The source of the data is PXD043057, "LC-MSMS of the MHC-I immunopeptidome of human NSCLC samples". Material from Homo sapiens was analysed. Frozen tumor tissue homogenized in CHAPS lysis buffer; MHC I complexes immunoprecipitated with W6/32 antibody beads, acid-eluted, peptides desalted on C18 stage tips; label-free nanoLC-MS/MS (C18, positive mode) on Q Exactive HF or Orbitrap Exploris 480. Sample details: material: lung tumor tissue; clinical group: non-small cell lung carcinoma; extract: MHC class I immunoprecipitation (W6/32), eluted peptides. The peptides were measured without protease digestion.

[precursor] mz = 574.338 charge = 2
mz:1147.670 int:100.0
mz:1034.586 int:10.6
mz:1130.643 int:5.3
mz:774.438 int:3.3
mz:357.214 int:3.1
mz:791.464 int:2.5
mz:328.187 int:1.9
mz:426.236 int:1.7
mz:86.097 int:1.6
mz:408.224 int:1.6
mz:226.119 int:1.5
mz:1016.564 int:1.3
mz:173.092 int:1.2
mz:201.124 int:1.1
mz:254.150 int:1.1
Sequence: none found